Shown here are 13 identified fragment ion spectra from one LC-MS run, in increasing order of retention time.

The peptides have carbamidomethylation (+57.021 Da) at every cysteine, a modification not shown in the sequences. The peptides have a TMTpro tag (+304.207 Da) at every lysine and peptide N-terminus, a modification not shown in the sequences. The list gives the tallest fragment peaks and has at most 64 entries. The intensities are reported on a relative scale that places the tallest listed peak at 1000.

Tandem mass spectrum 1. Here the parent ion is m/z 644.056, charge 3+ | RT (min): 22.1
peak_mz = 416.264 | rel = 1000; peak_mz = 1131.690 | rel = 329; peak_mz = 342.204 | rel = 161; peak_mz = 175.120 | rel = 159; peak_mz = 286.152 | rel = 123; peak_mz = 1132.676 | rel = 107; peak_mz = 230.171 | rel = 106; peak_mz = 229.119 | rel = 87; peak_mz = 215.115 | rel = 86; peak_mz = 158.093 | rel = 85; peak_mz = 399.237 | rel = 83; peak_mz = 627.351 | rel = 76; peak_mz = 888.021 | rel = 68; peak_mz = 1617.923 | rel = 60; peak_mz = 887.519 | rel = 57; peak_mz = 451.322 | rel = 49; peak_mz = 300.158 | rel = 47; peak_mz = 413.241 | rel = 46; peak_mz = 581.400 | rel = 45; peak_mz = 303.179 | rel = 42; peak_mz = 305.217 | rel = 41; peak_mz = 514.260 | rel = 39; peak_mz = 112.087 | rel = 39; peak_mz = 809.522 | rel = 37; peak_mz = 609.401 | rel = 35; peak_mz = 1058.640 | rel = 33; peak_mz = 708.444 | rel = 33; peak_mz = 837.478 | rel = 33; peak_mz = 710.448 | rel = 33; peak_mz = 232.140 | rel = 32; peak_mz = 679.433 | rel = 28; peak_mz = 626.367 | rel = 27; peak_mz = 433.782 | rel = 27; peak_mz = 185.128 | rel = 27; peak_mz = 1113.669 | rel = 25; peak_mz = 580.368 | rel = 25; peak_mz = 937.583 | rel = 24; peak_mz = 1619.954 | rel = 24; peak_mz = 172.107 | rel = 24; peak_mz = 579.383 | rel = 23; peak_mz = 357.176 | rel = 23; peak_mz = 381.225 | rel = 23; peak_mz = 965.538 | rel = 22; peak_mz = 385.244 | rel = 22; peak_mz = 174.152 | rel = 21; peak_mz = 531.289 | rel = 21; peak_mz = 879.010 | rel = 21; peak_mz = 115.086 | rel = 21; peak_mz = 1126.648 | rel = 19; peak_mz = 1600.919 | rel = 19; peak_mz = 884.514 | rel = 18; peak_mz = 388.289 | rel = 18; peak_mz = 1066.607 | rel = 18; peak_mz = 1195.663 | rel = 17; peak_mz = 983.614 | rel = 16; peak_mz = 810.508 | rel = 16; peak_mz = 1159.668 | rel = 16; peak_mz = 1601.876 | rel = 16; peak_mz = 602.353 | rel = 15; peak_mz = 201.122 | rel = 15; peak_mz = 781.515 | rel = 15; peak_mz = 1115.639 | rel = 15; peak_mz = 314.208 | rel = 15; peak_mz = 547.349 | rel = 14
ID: KEVQEEQK
Probability: 0.90
Mods: only the fixed ones
Formula: C66[13C]21H147N15[15N]6O26
Annotated peaks:
y1	451.322
intact tag	305.217
y4	837.478
b2(2+)	433.782
y2	579.383
y5	965.538
b4(2+)	547.349

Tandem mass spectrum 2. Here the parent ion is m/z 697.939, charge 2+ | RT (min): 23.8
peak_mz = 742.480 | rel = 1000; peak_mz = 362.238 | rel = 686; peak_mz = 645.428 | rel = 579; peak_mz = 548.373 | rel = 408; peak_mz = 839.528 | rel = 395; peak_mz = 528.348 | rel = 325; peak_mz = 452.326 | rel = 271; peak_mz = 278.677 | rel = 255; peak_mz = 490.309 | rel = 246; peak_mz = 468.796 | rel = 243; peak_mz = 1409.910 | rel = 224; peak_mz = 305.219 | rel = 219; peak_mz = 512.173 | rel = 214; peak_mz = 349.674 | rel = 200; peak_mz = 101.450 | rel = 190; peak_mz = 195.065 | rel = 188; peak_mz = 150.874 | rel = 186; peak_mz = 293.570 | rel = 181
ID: GPPPPPPK
Probability: 0.99
Mods: only the fixed ones
Formula: C54[13C]14H109N11[15N]4O15
Annotated peaks:
y4	742.480
b1	362.238
y3	645.428
y2	548.373
y5	839.528
a3	528.348
y6(2+)	468.796

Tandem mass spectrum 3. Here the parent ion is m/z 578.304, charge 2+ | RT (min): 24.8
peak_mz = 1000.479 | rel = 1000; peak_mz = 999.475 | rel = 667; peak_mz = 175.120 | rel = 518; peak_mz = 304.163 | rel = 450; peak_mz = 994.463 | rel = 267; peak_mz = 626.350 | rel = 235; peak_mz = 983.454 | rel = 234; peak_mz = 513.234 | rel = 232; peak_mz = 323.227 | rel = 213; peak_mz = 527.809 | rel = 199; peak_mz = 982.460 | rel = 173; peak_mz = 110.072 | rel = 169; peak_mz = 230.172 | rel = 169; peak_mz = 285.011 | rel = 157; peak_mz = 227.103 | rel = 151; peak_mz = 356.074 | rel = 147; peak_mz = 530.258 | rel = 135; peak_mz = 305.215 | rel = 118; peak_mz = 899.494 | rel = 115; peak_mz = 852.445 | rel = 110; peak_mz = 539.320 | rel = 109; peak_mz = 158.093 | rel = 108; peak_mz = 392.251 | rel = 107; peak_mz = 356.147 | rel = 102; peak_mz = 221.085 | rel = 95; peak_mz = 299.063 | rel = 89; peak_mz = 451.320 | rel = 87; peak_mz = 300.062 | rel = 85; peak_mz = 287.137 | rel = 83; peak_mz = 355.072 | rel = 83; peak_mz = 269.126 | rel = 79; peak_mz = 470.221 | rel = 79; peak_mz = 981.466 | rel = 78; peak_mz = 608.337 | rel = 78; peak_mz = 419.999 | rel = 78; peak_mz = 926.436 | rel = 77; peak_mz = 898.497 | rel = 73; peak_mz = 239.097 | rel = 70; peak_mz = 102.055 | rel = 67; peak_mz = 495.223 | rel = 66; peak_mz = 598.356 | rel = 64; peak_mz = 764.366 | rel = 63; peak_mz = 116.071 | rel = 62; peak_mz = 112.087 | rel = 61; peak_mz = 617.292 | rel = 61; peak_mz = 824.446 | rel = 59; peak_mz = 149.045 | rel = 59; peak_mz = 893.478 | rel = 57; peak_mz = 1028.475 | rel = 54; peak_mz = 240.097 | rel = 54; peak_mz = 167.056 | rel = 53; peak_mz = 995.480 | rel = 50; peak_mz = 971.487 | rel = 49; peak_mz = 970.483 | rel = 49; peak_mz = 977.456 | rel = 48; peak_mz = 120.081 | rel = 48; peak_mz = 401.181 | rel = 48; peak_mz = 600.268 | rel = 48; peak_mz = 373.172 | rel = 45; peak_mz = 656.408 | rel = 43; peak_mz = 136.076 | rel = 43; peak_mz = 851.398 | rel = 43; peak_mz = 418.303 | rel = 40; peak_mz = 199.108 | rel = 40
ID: SFSPEER
Probability: 0.95
Mods: only the fixed ones
Formula: C44[13C]7H79N11[15N]2O17
Annotated peaks:
y1	175.120
y2	304.163
b3	626.350
y4-NH3	513.234
y4	530.258
intact tag	305.215
b5	852.445
b2	539.320
y1-NH3	158.093
b1	392.251
internal PEE	356.147
y2-NH3	287.137
b3-H2O	608.337
imm. E	102.055
a3	598.356
y6	764.366
imm. R-NH3	112.087
y5	617.292
a5	824.446
imm. F	120.081
y5-NH3	600.268

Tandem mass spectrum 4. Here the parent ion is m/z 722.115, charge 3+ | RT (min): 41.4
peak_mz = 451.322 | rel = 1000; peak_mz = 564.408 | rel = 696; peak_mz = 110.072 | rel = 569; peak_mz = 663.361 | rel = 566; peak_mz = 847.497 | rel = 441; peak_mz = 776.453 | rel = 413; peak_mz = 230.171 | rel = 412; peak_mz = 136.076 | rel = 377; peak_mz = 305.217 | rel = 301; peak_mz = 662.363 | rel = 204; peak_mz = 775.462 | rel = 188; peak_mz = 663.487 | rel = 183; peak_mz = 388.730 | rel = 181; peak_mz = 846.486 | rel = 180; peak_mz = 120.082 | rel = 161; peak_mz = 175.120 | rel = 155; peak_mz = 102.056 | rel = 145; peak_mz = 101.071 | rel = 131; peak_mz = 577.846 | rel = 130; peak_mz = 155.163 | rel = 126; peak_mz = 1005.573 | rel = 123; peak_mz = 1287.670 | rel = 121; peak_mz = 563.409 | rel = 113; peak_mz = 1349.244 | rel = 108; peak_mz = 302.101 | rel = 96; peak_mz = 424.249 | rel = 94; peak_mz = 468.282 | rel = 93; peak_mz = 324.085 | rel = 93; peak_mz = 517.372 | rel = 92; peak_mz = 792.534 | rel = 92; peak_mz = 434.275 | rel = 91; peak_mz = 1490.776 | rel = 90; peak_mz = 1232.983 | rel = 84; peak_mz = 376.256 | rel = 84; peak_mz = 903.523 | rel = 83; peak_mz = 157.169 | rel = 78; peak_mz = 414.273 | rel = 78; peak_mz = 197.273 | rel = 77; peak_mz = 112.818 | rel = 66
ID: TIEQASFSKLK
Probability: 0.90
Mods: only the fixed ones
Formula: C80[13C]21H169N17[15N]6O27
Annotated peaks:
y1	451.322
y2	564.408
b5	847.497
b4	776.453
imm. F	120.082
imm. E	102.056
imm. Q	101.071

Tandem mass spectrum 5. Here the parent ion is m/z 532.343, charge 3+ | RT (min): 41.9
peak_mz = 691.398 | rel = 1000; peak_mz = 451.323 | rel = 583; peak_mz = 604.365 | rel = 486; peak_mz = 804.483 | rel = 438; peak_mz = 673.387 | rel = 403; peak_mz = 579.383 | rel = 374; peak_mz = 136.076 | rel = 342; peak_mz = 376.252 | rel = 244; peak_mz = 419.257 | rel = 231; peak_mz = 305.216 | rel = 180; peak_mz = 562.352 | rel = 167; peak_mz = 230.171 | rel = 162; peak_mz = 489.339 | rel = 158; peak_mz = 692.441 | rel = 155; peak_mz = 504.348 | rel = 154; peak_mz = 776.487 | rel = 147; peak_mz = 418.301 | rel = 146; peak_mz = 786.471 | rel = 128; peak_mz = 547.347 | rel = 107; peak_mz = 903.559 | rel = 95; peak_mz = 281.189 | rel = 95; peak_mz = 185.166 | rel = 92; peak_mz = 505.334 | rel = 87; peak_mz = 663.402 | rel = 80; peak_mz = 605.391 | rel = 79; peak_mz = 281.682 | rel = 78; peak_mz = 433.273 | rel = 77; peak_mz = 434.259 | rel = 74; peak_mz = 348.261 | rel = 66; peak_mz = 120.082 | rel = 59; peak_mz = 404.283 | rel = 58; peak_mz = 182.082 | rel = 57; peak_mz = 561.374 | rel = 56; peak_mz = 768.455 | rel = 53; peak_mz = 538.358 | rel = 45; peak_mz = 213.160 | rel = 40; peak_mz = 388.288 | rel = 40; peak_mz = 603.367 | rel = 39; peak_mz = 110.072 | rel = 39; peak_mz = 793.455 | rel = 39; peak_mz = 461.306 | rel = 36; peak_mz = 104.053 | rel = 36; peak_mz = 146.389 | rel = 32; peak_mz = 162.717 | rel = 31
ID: AIDSIVIQK
Probability: 0.99
Mods: only the fixed ones
Formula: C60[13C]14H129N13[15N]4O20
Annotated peaks:
b4	691.398
y1	451.323
b3	604.365
b5	804.483
b4-H2O	673.387
y2	579.383
b1	376.252
intact tag	305.216
y2-NH3	562.352
b2	489.339
a5	776.487
b5-H2O	786.471
b6	903.559
internal IV-CO	185.166
a4	663.402
y2-NH3(2+)	281.682
a1	348.261
y2-H2O	561.374
internal IV	213.160

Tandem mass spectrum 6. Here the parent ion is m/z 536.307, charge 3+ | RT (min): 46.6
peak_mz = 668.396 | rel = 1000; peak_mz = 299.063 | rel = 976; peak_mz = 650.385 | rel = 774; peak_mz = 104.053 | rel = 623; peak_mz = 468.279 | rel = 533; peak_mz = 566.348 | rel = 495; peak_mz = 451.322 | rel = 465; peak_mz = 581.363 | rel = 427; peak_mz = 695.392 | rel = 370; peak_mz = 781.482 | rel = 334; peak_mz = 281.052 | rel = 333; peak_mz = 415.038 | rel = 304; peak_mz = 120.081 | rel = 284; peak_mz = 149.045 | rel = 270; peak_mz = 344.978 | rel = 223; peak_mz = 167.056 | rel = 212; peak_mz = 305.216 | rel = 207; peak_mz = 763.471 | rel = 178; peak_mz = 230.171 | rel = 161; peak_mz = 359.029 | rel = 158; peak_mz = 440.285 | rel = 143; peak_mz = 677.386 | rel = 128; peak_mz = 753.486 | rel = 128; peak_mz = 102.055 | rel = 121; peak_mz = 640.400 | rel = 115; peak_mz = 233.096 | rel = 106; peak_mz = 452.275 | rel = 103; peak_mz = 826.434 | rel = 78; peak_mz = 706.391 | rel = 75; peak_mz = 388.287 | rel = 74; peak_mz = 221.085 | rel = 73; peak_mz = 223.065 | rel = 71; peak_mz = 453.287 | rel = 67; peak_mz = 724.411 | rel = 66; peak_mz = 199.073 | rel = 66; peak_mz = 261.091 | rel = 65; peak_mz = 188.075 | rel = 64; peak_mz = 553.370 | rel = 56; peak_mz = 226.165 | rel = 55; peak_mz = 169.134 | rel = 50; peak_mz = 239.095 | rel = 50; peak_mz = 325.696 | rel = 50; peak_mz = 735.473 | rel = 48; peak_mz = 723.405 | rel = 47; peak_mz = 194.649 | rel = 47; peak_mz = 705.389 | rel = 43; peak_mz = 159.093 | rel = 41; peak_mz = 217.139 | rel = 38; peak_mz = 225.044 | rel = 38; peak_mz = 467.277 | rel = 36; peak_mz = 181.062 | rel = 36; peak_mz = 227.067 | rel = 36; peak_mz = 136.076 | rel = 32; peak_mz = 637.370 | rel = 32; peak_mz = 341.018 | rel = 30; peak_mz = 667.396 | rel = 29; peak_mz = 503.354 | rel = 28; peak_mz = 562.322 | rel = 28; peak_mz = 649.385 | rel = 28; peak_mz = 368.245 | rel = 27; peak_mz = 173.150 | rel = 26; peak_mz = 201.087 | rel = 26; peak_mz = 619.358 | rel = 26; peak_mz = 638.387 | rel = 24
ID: YLSLMEDK
Probability: 0.99
Mods: only the fixed ones
Formula: C60[13C]14H121N11[15N]4O21S
Annotated peaks:
b3	668.396
b3-H2O	650.385
imm. M	104.053
b1	468.279
y2	566.348
y1	451.322
b2	581.363
y3	695.392
b4	781.482
intact tag	305.216
b4-H2O	763.471
a1	440.285
y3-H2O	677.386
a4	753.486
imm. E	102.055
a3	640.400
internal ME-CO	233.096
y4	826.434
internal ME	261.091
a2	553.370
y1(2+)	226.165
imm. Y	136.076

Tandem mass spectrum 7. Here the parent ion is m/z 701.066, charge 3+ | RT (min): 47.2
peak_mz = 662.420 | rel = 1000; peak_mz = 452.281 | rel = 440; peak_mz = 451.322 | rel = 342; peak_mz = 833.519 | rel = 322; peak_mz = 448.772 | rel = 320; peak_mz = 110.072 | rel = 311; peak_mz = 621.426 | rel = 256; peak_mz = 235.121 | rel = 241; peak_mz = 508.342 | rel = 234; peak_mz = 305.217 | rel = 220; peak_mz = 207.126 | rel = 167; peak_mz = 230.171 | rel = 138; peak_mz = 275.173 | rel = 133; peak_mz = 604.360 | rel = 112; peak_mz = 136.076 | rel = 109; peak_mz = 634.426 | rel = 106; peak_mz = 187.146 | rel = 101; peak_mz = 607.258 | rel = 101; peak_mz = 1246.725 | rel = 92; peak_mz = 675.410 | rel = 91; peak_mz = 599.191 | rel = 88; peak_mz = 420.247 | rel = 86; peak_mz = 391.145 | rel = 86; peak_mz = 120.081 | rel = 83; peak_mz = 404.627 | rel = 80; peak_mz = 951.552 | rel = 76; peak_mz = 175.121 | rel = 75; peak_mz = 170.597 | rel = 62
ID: FPLPHAWDPDIGK
Probability: 0.99
Mods: only the fixed ones
Formula: C88[13C]14H151N19[15N]4O24
Annotated peaks:
b3	662.420
b1	452.281
y1	451.322
y5	833.519
b5(2+)	448.772
imm. H	110.072
y3	621.426
internal PH	235.121
y2	508.342
intact tag	305.217
internal PH-CO	207.126
a3	634.426
imm. F	120.081

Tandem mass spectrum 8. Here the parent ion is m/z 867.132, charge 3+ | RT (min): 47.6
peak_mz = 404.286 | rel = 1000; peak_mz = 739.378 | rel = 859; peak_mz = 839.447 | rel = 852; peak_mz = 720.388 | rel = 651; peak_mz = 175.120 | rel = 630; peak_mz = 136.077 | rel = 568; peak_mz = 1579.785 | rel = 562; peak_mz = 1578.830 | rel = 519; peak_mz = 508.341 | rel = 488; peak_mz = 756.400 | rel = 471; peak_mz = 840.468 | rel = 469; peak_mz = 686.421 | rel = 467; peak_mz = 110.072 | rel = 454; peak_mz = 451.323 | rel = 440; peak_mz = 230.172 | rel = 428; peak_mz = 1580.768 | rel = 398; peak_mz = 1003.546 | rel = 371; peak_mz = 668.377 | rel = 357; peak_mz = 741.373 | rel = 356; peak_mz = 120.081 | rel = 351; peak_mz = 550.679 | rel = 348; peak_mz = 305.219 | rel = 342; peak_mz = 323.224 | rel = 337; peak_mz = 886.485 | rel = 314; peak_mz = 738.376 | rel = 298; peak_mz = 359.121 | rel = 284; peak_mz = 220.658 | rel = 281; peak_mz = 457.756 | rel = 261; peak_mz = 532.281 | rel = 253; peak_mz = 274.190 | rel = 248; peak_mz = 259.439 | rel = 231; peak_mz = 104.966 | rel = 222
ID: VPNAMSVNDEVLSVTACGK
Probability: 0.90
Mods: only the fixed ones
Formula: C98[13C]14H189N25[15N]4O36S2
Annotated peaks:
b1	404.286
y13-H2O(2+)	839.447
y12-H2O	1578.830
y2	508.341
y5	840.468
b4	686.421
y1	451.323
y3	668.377
intact tag	305.219
b6-H2O	886.485
internal NDE	359.121

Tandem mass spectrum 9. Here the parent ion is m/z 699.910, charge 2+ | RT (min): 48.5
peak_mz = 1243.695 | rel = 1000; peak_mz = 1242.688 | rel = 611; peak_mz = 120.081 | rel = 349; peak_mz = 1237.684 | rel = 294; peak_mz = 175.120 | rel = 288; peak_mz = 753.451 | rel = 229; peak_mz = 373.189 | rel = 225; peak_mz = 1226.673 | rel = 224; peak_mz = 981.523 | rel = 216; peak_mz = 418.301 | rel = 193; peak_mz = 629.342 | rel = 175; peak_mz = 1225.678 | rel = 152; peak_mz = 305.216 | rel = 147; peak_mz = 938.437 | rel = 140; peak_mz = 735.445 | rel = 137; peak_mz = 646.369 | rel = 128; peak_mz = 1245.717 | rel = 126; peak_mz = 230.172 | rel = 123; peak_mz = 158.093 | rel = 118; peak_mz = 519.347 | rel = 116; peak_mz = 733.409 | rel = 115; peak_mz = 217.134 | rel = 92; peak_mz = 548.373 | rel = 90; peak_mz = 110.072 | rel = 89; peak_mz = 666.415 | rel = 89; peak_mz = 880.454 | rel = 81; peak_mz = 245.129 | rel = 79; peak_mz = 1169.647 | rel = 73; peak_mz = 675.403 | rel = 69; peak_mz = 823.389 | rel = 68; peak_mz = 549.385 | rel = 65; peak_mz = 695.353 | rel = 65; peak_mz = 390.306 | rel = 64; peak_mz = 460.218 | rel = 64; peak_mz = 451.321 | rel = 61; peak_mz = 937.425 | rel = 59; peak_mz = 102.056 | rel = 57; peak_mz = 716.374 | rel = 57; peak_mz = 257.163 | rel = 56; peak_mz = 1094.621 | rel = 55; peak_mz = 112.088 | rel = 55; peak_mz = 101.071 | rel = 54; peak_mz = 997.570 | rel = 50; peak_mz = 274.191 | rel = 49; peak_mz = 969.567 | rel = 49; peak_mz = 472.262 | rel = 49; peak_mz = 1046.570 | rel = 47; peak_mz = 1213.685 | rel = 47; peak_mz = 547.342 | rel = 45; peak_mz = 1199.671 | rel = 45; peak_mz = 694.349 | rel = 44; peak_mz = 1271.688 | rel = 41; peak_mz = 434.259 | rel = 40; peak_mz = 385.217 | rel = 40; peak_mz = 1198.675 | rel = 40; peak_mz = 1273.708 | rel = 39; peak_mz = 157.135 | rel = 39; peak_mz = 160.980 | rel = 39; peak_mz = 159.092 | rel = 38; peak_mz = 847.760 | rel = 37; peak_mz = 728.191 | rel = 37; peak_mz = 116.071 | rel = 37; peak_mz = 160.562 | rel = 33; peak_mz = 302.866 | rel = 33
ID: LTFSPFQVR
Probability: 0.99
Mods: only the fixed ones
Formula: C60[13C]7H104N14[15N]2O16
Annotated peaks:
imm. F	120.081
y1	175.120
b4	753.451
internal PFQ	373.189
y8	981.523
b1	418.301
y5-NH3	629.342
intact tag	305.216
b4-H2O	735.445
y5	646.369
y1-NH3	158.093
b2	519.347
y6	733.409
b3	666.415
y7	880.454
a1	390.306
internal SPFQ	460.218
y6-NH3	716.374
y2-NH3	257.163
imm. R-NH3	112.088
imm. Q	101.071
b6	997.570
y2	274.191
y3-NH3	385.217

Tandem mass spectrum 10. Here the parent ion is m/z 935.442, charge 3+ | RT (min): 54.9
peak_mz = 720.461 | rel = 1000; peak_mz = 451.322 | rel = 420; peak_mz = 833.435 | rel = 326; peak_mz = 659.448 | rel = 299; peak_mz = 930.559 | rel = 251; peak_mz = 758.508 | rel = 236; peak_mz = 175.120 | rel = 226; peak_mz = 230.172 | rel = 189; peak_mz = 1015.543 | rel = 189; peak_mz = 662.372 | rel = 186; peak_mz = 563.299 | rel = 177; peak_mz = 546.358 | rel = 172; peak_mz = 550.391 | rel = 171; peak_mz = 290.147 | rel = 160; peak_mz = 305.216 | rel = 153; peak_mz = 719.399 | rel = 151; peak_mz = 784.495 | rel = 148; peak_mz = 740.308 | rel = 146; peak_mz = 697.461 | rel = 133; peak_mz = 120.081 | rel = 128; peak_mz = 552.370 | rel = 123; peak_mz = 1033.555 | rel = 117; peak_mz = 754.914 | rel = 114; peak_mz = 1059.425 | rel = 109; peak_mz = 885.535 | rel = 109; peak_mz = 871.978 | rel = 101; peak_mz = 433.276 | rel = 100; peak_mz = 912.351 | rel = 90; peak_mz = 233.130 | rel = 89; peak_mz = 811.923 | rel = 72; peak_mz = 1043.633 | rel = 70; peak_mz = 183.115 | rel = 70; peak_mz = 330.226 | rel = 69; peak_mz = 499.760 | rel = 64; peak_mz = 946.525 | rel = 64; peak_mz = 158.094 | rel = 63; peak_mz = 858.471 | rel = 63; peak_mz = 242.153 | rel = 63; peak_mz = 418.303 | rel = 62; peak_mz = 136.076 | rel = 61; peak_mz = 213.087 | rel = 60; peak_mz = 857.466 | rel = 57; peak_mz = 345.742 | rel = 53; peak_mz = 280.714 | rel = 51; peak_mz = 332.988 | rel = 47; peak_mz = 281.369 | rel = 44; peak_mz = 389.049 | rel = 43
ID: EEVGNISILQENDFGDFGMDDR
Probability: 0.99
Mods: only the fixed ones
Formula: C113[13C]7H183N29[15N]2O44S
Annotated peaks:
b5	833.435
y1	175.120
b7-H2O	1015.543
b3	662.372
b2	563.299
y2	290.147
intact tag	305.216
b4	719.399
y6	740.308
imm. F	120.081
b7	1033.555
y9	1059.425
y8	912.351
b6	946.525
y1-NH3	158.094

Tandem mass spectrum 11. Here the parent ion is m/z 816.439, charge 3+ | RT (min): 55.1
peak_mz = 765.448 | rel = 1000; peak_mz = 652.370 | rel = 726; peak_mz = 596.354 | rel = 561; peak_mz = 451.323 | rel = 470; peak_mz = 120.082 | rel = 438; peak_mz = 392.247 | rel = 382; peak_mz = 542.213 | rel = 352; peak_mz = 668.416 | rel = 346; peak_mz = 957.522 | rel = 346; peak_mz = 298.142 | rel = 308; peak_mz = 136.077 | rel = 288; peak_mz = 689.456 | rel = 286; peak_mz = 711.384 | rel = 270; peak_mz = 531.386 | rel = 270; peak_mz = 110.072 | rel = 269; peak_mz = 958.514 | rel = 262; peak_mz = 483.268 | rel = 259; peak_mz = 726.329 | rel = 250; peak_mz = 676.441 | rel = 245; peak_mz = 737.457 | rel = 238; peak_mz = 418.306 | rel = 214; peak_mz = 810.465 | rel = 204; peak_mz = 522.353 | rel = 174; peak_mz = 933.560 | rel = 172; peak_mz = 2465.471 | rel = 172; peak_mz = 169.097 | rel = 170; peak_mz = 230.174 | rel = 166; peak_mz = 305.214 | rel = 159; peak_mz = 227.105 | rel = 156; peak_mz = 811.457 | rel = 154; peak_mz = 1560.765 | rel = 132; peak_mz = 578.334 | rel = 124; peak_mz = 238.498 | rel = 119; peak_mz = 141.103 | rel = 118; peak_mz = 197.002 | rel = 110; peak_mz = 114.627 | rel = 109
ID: SPYLPAEEDALFVDLPGGPR
Probability: 0.90
Mods: only the fixed ones
Formula: C106[13C]7H172N24[15N]2O34
Annotated peaks:
b4	765.448
b3	652.370
y6	596.354
imm. F	120.082
b1	392.247
internal PAEED	542.213
y9	957.522
internal PAE	298.142
imm. Y	136.077
y7	711.384
y5	483.268
a4	737.457
internal PA	169.097
intact tag	305.214
internal PA-CO	141.103

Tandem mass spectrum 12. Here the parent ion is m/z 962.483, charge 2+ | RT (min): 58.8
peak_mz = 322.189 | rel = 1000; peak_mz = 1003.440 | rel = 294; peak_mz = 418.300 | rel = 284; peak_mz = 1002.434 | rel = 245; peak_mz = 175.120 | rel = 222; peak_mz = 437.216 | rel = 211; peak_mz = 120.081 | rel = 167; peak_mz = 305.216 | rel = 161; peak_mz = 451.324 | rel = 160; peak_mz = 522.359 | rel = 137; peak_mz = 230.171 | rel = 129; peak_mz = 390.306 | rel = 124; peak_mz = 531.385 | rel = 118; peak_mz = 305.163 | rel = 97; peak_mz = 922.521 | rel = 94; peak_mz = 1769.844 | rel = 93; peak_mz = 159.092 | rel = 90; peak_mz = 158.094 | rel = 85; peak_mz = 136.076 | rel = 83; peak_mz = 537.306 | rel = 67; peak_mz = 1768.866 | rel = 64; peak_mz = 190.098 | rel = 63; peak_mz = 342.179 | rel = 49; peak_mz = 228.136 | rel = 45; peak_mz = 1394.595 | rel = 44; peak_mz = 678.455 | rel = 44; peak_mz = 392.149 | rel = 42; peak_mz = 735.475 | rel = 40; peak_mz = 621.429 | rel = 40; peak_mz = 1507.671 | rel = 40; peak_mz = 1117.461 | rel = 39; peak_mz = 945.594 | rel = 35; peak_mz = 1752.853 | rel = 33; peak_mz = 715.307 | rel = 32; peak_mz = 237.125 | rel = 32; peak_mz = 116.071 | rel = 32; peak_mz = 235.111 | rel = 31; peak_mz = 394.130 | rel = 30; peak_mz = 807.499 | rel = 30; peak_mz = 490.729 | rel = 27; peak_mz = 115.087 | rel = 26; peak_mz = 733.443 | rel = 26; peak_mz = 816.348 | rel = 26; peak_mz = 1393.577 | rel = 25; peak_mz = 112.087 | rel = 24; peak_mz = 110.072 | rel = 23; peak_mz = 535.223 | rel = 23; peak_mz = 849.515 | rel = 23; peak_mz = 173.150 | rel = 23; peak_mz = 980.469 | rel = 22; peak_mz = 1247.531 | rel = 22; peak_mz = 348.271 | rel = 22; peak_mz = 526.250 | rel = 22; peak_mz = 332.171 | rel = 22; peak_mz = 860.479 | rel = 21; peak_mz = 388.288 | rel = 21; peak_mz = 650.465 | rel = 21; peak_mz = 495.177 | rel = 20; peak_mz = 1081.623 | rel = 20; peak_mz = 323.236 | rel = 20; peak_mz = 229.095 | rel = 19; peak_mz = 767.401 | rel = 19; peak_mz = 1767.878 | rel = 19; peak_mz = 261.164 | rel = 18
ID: LLFEDWTYDDFR
Probability: 0.99
Mods: only the fixed ones
Formula: C85[13C]7H127N17[15N]2O26
Annotated peaks:
y2	322.189
y7+i	1003.440
b1	418.300
y7	1002.434
y1	175.120
y3	437.216
imm. F	120.081
intact tag	305.216
a1	390.306
b2	531.385
y2-NH3	305.163
b5	922.521
imm. W	159.092
y1-NH3	158.094
imm. Y	136.076
b3	678.455
internal FED	392.149
y8	1117.461
y5	715.307
b4	807.499
y6	816.348
y10	1393.577
imm. R-NH3	112.087
a3	650.465
internal TYDD	495.177

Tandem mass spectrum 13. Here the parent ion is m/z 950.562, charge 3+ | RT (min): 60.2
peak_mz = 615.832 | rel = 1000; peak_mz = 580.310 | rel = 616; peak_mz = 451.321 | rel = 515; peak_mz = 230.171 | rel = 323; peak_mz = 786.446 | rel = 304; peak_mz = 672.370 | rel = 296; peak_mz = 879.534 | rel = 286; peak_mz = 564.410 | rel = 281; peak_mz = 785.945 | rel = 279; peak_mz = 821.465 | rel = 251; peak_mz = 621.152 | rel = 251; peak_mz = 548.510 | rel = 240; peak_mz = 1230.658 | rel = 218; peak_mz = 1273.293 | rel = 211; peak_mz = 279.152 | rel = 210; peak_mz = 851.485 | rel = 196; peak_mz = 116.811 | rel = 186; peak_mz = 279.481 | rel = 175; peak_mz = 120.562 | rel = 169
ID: VEETRPVDIINVLLNFEIK
Probability: 0.90
Mods: only the fixed ones
Formula: C118[13C]14H219N27[15N]4O37
Annotated peaks:
b8(2+)	615.832
y1	451.321
b11(2+)+i	786.446
b9(2+)	672.370
y2	564.410
b11(2+)	785.945
b8	1230.658

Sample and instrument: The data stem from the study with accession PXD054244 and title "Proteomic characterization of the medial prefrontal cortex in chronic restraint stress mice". The sample analysed here came from Mus musculus. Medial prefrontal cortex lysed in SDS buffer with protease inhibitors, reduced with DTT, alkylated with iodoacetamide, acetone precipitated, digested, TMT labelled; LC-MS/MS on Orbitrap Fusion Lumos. Sample details: material: medial prefrontal cortex. The protein sample was treated with trypsin for digestion. Data were collected on Orbitrap Fusion Lumos.